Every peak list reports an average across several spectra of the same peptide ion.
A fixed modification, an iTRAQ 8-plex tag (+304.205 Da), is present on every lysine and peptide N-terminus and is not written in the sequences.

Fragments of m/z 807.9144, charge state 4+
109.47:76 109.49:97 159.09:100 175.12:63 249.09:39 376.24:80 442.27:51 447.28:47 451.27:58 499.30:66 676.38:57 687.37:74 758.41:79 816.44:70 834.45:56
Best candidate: AASAAGTIM[Oxidation]TLSSWATSSVEEVASTGPGIR
Certainty: medium
Competing matches: AASAAGTIMTLSSW[Oxidation]ATSSVEEVASTGPGIR, very low
Peak identities for the leading candidate: 159.09 = immonium W, 376.24 = b1+, 758.41 = y8+, 687.37 = y7+, 816.44 = b7-H2O+, 499.30 = y5+, 175.12 = y1+, 676.38 = b5+, 834.45 = b7+, 442.27 = y4+, 447.28 = b2+, 249.09 = internal-M[Oxidation]T

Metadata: This one is from Arabidopsis thaliana. Peptides were fragmented with HCD.